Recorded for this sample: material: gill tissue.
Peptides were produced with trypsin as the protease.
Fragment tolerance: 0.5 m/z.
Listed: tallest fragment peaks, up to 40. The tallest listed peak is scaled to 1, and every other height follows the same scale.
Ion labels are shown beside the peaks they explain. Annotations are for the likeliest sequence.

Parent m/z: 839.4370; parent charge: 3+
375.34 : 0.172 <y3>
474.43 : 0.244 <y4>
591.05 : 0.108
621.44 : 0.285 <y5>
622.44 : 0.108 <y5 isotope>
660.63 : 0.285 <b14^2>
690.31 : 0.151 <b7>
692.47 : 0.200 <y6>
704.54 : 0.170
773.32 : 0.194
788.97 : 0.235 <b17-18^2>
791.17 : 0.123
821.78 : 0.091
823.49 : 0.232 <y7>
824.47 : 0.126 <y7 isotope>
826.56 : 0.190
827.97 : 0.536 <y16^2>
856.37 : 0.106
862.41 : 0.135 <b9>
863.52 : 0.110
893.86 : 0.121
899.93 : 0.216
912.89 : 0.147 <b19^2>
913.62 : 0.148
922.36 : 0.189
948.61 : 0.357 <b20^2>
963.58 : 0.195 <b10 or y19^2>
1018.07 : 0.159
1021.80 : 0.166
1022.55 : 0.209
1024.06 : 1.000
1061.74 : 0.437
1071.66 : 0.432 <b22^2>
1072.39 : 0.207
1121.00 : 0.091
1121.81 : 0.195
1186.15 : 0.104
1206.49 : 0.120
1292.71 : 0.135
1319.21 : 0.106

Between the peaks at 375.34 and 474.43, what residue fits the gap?
The separation is 99.09, consistent with valine (V) at residue mass 99.07.

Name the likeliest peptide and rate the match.
VAYDAAVTATTAALSSTVMAFVVEK
Posterior probability: 99%

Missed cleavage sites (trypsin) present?
Missed sites: 0.

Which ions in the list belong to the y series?
y3, y4, y5, y6, y7 and y16.